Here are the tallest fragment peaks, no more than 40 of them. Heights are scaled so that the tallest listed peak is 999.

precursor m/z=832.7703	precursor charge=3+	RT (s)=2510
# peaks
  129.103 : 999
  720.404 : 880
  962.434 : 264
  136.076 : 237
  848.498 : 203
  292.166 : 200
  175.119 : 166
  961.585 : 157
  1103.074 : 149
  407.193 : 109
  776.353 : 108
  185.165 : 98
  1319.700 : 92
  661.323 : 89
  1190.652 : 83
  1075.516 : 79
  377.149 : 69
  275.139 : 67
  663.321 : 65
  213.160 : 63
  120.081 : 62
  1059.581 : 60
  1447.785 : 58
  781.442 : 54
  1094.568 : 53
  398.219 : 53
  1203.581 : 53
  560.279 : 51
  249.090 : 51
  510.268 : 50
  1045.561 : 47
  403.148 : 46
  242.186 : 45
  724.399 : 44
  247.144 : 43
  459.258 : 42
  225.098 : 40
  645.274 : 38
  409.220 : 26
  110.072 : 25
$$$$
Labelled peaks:
mz,ion
120.08,immonium F
136.08,immonium Y
175.12,y1
242.19,internal LK
275.14,b2-NH3
292.17,b2
403.15,internal DGTE
407.19,b3
409.22,y3
510.27,y4
720.40,y6
724.40,y12++
848.50,y7
961.59,y8
1045.56,y18++
1059.58,y9-NH3
1094.57,y19-NH3++
1103.07,y19++
1190.65,y10
1319.70,y11
1447.79,y12
Top hit: YKDGTELELKENDIKPLTSFR
Estimated probability: 99%
Modifications: none
Calculated mass: 2495.2908 Da
Intensity explained: 55%
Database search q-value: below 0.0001
Precursor neutral mass: 2495.289 Da

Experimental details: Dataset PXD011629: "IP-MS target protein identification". Monoclonal antibodies were used to immunoprecipitate their target proteins from cell culture extracts, maize or zebrafish tissue lysates. The specific bands, identified by comparison with a negative antibody control on SDS-PAGE and Western blot, were excised and analysed by LC-MS/MS to identify the antigen. The sample: material: SDS-PAGE gel band of immunoprecipitate; treatment: immunoprecipitation with monoclonal antibody; extract: antibody pull-down, in-gel digest. enzyme=trypsin. These are HCD spectra.